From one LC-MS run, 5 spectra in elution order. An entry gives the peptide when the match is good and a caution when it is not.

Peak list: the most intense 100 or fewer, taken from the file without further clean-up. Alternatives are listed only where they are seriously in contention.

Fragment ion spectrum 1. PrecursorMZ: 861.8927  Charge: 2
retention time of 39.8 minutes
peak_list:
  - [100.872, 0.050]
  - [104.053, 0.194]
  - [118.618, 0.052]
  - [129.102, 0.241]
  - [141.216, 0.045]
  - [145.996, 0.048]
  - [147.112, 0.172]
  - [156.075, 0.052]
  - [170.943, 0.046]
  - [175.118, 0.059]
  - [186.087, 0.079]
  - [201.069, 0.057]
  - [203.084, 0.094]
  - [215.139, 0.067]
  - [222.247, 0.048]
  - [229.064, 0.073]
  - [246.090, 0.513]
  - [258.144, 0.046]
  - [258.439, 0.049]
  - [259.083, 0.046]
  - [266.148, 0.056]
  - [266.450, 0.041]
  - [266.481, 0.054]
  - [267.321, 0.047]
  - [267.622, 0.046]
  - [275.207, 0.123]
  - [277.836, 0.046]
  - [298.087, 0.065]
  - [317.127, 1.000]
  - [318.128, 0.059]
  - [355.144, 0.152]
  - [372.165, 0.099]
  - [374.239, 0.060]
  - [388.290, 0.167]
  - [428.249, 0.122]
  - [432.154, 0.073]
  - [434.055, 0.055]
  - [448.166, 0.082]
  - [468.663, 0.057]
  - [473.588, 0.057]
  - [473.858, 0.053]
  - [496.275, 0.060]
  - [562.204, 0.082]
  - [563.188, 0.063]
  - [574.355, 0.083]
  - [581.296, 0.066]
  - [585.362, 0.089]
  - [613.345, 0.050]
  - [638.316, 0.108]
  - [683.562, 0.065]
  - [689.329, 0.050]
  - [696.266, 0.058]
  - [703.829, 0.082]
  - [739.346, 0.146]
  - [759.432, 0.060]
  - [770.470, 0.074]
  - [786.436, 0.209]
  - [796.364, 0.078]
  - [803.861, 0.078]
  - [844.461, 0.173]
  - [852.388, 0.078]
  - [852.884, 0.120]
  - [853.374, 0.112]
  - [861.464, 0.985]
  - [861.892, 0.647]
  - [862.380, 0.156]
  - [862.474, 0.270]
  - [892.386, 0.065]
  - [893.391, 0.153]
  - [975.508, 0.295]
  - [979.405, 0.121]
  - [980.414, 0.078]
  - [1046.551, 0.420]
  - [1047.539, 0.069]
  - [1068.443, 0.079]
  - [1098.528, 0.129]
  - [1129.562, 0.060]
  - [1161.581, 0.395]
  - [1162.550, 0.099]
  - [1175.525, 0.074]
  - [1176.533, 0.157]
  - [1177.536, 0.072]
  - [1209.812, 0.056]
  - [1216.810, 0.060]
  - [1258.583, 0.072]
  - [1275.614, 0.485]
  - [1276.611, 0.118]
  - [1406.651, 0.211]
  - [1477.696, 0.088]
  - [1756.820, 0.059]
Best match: MNAMNN[Deamidated]ASENAADLKK
Confidence: 95%
Mods: deamidation on N6
Formula: C68H115N21O27S2
Fragment ions: y1 = 147.112; y2 = 275.207; y3 = 388.290; y5 = 574.355; y7 = 759.432; y9 = 975.508; y10 = 1046.551; y11 = 1161.581; y11++ = 581.296; y12 = 1275.614; y12++ = 638.316; y13 = 1406.651; y13++ = 703.829; y14 = 1477.696; y14++ = 739.346; y15++ = 796.364; b2 = 246.090; b3 = 317.127; b4 = 448.166; b5 = 562.204; y1-H2O = 129.102; y12-NH3 = 1258.583; b2-NH3 = 229.064; prec-H2O++ = 852.884; prec-NH3++ = 853.374; prec++ = 861.892; internal NA = 186.087; internal AM = 203.084; internal ADLK = 428.249; internal AMNN[Deamidated] = 432.154; immonium M = 104.053; b3 isotope = 318.128; y12 isotope = 1276.611

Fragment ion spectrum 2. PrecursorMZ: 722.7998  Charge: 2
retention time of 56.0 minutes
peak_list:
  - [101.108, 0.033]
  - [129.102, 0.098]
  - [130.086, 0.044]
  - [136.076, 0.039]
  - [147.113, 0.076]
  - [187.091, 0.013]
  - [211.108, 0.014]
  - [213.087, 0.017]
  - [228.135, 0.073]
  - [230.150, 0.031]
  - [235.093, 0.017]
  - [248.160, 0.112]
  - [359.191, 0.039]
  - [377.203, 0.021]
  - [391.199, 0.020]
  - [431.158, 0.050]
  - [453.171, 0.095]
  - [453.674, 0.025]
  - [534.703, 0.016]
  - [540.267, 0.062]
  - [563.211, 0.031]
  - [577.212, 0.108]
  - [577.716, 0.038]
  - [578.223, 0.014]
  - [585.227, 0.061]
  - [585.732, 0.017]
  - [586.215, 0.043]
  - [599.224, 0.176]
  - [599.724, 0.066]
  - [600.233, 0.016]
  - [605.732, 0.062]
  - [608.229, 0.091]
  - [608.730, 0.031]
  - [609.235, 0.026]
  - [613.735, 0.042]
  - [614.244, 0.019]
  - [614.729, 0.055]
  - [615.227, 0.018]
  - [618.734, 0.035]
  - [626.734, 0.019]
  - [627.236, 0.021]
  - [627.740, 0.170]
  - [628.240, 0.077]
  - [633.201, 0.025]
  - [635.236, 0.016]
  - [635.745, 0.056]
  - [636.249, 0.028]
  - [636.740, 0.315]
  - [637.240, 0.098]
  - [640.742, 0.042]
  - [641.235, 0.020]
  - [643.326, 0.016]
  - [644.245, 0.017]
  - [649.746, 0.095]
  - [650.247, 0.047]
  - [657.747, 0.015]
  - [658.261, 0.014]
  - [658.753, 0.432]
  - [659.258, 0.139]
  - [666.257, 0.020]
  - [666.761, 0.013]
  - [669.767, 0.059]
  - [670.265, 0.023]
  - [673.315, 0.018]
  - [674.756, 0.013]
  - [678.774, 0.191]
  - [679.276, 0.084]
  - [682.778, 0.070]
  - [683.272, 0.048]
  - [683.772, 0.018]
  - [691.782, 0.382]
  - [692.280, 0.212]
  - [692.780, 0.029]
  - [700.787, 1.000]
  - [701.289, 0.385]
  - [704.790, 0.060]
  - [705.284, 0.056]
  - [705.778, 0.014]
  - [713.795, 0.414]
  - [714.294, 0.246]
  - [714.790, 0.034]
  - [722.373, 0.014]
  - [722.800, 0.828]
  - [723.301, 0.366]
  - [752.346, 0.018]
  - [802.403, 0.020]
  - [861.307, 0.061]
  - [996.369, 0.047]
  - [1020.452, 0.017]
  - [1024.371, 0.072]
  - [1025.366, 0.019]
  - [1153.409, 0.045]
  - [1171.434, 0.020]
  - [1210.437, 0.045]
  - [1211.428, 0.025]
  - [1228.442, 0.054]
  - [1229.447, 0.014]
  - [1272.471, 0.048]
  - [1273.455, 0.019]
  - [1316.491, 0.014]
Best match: LNYYTPDYETK with a calcium ion in place of two protons (+37.947 Da); the site is not settled
Confidence: 75%
Competing matches: something unlisted (confidence 25%)
Fragment ions: y1 = 147.113; y2 = 248.160; y3 = 377.203; y4 = 540.267; y10++ = 666.257; b2 = 228.135; b3 = 391.199; y1-H2O = 129.102; y1-NH3 = 130.086; y2-H2O = 230.150; y3-H2O = 359.191; y10-NH3++ = 657.747; b2-NH3 = 211.108; prec-H2O++ = 713.795; prec++ = 722.800; immonium K = 101.108; immonium Y = 136.076; y10++ isotope = 666.761; prec-H2O++ isotope = 714.294; prec-H2O++ 2nd isotope = 714.790; prec++ isotope = 723.301

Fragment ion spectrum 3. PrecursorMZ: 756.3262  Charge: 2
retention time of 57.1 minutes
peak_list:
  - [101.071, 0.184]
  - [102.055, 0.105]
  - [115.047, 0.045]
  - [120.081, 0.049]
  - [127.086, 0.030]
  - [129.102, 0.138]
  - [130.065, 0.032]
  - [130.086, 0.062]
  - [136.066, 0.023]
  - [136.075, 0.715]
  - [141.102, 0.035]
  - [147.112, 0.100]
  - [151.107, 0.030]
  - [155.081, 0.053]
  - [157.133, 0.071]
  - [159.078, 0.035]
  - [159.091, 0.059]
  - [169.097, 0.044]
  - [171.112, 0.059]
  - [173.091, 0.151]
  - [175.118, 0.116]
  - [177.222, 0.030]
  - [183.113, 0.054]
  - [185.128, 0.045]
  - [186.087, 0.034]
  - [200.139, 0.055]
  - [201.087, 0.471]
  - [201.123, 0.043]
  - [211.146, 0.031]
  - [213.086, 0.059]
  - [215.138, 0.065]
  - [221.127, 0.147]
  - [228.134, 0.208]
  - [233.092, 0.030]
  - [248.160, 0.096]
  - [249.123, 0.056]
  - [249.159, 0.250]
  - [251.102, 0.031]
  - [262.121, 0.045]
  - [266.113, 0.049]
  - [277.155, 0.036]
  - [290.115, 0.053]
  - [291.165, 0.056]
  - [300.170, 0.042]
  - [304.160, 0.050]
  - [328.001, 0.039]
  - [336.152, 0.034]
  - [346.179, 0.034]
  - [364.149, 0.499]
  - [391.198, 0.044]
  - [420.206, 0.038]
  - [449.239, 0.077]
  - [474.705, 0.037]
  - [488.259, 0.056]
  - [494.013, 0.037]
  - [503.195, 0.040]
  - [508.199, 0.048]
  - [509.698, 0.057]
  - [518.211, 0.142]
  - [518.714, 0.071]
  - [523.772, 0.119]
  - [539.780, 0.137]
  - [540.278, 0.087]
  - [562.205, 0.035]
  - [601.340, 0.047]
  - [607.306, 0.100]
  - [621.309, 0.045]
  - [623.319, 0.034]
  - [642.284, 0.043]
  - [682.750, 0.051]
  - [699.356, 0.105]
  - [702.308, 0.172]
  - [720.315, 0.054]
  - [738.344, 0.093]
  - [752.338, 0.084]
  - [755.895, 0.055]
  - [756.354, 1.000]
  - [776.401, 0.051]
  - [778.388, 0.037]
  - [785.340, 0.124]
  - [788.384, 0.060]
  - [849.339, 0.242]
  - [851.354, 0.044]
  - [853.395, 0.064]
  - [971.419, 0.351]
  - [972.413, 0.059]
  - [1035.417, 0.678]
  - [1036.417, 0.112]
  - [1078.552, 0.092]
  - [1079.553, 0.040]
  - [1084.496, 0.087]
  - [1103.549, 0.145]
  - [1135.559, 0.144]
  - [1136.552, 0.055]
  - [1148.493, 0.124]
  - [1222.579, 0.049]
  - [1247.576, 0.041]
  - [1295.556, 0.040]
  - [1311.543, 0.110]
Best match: AEYIWM[Oxidation]D[Dehydrated]GQEGSK
Confidence: 85%
Competing matches: something unlisted (confidence 15%)
Mods: oxidation on M6 and dehydration on D7
Formula: C66H94N16O23S
Fragment ions: y1 = 147.112; y3 = 291.165; y4 = 420.206; y7 = 702.308; y8 = 849.339; y9 = 1035.417; y9++ = 518.211; y10 = 1148.493; b2 = 201.087; b3 = 364.149; y1-H2O = 129.102; y1-NH3 = 130.086; y8-CH4SO = 785.340; y9-CH4SO = 971.419; y9-NH3++ = 509.698; y10-CH4SO = 1084.496; a2 = 173.091; a3 = 336.152; internal GQ = 186.087; internal YI-CO = 249.159; internal YI = 277.155; internal IW = 300.170; immonium Q = 101.071; immonium E = 102.055; immonium Y = 136.075; immonium W = 159.091; y9++ isotope = 518.714; y9 isotope = 1036.417

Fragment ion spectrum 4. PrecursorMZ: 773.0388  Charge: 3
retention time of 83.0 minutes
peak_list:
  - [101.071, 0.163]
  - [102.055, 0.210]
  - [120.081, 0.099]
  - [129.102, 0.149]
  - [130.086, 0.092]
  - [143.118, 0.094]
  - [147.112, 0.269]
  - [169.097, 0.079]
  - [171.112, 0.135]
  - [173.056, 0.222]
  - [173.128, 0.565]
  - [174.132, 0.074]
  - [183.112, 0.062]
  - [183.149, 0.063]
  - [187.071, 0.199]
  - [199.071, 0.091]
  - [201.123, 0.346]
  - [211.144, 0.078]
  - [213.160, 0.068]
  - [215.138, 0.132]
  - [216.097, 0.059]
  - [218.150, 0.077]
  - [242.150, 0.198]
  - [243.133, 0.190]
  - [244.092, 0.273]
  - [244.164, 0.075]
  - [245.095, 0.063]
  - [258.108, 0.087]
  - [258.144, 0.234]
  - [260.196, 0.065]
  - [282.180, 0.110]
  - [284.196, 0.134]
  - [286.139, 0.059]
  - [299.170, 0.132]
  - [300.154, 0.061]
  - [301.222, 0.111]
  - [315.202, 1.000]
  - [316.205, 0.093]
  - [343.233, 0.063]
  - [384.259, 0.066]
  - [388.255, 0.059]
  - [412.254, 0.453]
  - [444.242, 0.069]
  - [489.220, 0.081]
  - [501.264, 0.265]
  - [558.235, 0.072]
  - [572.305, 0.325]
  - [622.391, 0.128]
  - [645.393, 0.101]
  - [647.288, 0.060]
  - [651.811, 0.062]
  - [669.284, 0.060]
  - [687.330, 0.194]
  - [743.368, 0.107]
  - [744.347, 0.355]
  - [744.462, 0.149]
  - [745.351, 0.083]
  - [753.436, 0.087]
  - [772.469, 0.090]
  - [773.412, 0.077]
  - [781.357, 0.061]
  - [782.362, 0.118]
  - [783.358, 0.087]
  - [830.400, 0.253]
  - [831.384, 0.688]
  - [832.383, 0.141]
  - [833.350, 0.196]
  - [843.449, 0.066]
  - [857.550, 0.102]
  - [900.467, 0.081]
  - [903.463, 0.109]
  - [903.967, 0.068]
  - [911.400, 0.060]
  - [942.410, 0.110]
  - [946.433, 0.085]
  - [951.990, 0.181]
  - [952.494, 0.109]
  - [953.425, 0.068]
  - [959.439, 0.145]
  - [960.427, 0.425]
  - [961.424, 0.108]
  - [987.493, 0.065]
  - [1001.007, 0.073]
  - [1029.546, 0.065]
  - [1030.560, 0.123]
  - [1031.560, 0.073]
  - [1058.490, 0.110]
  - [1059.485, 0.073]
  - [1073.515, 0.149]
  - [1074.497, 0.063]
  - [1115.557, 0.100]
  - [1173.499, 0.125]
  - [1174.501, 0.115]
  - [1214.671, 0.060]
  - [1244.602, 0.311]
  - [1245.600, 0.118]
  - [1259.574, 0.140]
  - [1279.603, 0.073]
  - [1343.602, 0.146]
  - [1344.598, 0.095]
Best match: LGIQPIMM[Oxidation]SAGELESGN[Deamidated]AGEPAK
Confidence: 85%
Competing matches: LGIQPIM[Oxidation]MSAGELESGN[Deamidated]AGEPAK (confidence 10%)
Positional isomers that this scan does not fully resolve.
Mods: oxidation on M8 and deamidation on N17
Formula: C97H161N25O36S2
Fragment ions for the first candidate: y1 = 147.112; y2 = 218.150; y3 = 315.202; y4 = 444.242; y5 = 501.264; y6 = 572.305; y7 = 687.330; y8 = 744.347; y9 = 831.384; y10 = 960.427; y11 = 1073.515; y13 = 1259.574; y19++ = 953.425; b2 = 171.112; b3 = 284.196; b4 = 412.254; b6 = 622.391; b7 = 753.436; b8 = 900.467; b9 = 987.493; b11 = 1115.557; b12 = 1244.602; y1-H2O = 129.102; y1-NH3 = 130.086; y2-NH3 = 201.123; y10-H2O = 942.410; a2 = 143.118; a4 = 384.259; internal PA = 169.097; internal GN[Deamidated] = 173.056; internal PI-CO = 183.149; internal GE = 187.071; internal PI = 211.144; internal EL-CO = 215.138; internal SAG = 216.097; internal IQ = 242.150; internal EL = 243.133; internal GN[Deamidated]A = 244.092; internal AGE = 258.108; internal GIQ = 299.170; internal GEL = 300.154; internal PIMM[Oxidation] = 489.220; internal PIMM[Oxidation]SA = 647.288; immonium Q = 101.071; immonium E = 102.055; internal GN[Deamidated]A isotope = 245.095; y3 isotope = 316.205; y8 isotope = 745.351; y9 isotope = 832.383; y10 isotope = 961.424; b12 isotope = 1245.600

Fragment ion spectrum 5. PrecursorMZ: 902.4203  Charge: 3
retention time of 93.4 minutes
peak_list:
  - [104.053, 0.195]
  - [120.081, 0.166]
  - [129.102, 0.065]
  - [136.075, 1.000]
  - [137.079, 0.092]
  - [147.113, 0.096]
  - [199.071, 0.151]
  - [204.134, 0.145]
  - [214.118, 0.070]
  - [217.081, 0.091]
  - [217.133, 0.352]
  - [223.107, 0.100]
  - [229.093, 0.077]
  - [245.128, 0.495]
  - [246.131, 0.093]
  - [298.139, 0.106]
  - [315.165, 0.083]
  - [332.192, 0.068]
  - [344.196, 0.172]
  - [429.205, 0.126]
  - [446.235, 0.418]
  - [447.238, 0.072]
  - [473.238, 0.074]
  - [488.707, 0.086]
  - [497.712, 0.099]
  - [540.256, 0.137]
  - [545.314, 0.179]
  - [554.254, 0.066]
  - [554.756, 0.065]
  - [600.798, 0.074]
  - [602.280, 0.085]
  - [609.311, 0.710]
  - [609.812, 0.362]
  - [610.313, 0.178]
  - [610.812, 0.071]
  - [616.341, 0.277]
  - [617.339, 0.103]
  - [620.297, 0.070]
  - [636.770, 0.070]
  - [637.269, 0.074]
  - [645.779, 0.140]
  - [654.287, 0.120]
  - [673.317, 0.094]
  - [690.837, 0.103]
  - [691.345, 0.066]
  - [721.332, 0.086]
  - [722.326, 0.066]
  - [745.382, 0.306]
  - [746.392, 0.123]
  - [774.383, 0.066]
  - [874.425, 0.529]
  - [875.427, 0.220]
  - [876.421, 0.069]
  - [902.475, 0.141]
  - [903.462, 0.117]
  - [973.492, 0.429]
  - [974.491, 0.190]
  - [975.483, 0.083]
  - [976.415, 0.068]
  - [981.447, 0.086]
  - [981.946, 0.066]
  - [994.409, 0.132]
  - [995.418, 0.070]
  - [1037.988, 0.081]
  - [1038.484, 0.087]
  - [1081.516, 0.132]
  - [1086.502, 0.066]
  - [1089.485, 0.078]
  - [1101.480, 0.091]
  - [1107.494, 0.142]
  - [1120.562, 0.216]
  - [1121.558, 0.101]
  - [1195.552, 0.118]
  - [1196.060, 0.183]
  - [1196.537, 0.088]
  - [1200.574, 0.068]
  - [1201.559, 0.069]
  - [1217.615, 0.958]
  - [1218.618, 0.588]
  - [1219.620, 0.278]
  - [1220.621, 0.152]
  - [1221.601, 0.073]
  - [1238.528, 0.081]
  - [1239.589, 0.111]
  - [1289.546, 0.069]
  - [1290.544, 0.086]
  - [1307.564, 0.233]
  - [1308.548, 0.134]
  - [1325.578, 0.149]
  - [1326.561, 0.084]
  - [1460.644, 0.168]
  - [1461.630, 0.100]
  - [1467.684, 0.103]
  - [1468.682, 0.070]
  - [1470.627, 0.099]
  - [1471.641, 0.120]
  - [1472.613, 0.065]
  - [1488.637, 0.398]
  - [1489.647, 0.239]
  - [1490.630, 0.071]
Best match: unknown

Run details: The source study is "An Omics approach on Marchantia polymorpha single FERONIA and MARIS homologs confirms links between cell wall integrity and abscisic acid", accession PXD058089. The sample analysed here came from Marchantia polymorpha. Experimental condition: run type: fraction series; material: thallus with rhizoids; pooled conditions: Tak-1, Tak-2, Mpfer-1, Mpmri-1; extract: strong cation exchange fractionation; fraction: SCX fraction 5. The protease here was trypsin. Spectra from Q Exactive Plus, fragmentation method HCD.